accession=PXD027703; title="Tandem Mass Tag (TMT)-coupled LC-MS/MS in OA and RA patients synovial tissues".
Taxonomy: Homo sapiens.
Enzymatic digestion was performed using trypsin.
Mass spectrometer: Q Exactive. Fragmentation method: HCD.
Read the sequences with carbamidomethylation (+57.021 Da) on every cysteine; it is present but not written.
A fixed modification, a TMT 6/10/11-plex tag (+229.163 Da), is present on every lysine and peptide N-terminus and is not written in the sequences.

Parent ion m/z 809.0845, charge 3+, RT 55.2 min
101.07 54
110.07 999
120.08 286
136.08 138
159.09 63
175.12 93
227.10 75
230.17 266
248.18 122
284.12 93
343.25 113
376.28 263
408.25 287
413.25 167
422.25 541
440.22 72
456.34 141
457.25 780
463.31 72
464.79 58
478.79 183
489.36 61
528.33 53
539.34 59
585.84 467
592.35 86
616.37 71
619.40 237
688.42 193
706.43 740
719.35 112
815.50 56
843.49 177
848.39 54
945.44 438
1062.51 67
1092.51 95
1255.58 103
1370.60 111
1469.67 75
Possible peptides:
* ILYSHLVDYFPEFDGPQR: 99%
Mods: only the fixed ones
Share of listed intensity explained: 84%
Bonds covered: 14 of 17
Taxon: Homo sapiens
Identified fragments:
101.07 54 Imm-Q
110.07 999 Imm-H
120.08 286 Imm-F
136.08 138 Imm-Y
159.09 63 unknown
175.12 93 y1
227.10 75 int PE
230.17 266 cleaved tag
248.18 122 unknown
284.12 93 unknown
343.25 113 b1
376.28 263 unknown
408.25 287 unknown
413.25 167 b5-H2O++
422.25 541 b5++
440.22 72 y4-NH3
456.34 141 b2
457.25 780 y4
463.31 72 unknown
464.79 58 unknown
478.79 183 b6++
489.36 61 unknown
528.33 53 b7++
539.34 59 unknown
585.84 467 b8++
592.35 86 unknown
616.37 71 unknown
619.40 237 b3
688.42 193 b4-H2O
706.43 740 b4
719.35 112 y6
815.50 56 a5
843.49 177 b5
848.39 54 y7
945.44 438 y8
1062.51 67 unknown
1092.51 95 y9
1255.58 103 y10
1370.60 111 y11
1469.67 75 y12